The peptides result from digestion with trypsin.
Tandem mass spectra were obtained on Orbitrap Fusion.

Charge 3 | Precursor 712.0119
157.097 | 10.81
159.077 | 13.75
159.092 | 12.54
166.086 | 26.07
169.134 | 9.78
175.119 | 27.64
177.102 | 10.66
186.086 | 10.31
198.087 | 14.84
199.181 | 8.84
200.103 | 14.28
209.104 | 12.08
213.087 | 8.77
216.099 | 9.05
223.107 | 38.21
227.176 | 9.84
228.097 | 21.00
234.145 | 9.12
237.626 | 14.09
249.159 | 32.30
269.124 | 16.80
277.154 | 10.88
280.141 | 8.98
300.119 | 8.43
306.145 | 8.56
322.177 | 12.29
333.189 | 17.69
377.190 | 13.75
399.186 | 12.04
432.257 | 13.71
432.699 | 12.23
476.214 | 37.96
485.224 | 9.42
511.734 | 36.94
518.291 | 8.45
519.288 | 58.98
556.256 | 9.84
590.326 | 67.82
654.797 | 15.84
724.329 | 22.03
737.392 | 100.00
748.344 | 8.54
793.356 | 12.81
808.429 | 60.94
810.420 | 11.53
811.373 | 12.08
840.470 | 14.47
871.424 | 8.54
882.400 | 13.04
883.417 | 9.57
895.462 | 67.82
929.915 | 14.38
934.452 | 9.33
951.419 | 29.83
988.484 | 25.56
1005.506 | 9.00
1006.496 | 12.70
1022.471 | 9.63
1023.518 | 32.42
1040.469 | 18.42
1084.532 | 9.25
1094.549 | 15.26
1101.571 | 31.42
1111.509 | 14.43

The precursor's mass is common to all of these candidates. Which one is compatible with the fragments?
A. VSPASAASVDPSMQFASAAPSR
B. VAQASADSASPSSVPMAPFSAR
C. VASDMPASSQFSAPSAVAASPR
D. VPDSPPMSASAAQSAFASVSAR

Chosen: D (VPDSPPMSASAAQSAFASVSAR).

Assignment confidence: 98%
Fragment annotation: 175.119 = y1, 333.189 = y3, 432.257 = y4, 519.288 = y5, 590.326 = y6, 737.392 = y7, 808.429 = y8, 895.462 = y9, 1023.518 = y10, 1094.549 = y11, 399.186 = b4, 724.329 = b7, 811.373 = b8, 882.400 = b9, 1040.469 = b11, 1111.509 = b12, 1005.506 = y10-H2O, 1006.496 = y10-NH3, 793.356 = b8-H2O, 951.419 = b10-H2O, 1022.471 = b11-H2O, 169.134 = a2, 159.077 = int(SA), 198.087 = int(QS-H2O), 200.103 = int(AQ), 213.087 = int(PD), 216.099 = int(QS), 300.119 = int(PDS), 306.145 = int(SAF)